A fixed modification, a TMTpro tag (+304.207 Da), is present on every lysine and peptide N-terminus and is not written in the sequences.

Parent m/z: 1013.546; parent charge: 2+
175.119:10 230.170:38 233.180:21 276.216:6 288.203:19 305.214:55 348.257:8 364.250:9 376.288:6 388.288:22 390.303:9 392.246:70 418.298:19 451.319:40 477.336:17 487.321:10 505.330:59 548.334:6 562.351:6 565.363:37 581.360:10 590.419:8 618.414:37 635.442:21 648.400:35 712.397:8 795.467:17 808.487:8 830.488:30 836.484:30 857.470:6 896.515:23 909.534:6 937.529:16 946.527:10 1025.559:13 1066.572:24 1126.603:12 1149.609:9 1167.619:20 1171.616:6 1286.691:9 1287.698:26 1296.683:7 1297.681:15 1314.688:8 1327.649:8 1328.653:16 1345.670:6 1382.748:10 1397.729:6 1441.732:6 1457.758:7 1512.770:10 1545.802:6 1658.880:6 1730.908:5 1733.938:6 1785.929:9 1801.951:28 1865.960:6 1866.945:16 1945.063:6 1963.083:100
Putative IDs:
* SLLW[Dioxidation]TETFM[Oxidation]NK - good
Modified residues: dioxidation on W4 and oxidation on M9; Formula: C79[13C]14H146N16[15N]4O27S; Intensity explained: 53%; Bonds covered: 10 of 10; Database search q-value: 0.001; Protein's organism: Mus musculus
What each peak is: 392.246 -> b1 | 505.330 -> b2 | 305.214 -> intact tag | 451.319 -> y1 | 618.414 -> b3 | 565.363 -> y2 | 648.400 -> y3-CH4SO | 836.484 -> b4 | 1066.572 -> b6 | 896.515 -> y5-CH4SO | 1167.619 -> b7 | 795.467 -> y4-CH4SO | 477.336 -> a2 | 937.529 -> b5 | 1025.559 -> y6-CH4SO | 1126.603 -> y7-CH4SO | 487.321 -> b2-H2O | 364.250 -> a1 | 1286.691 -> a8 | 1149.609 -> b7-H2O | 1314.688 -> b8 | 808.487 -> a4 | 590.419 -> a3 | 712.397 -> y3 | 1457.758 -> y9-CH4SO | 1296.683 -> b8-H2O | 548.334 -> y2-NH3 | 909.534 -> a5 | 1397.729 -> b9-CH4SO

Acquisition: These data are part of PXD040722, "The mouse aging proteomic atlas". Material from Mus musculus was analysed. Experimental condition: strain: C57BL/6J; genotype: wild type; mixed in run: ages 6, 15, 24 and 30 months. The digesting enzyme was trypsin. Mass spectrometer used: Orbitrap Fusion Lumos.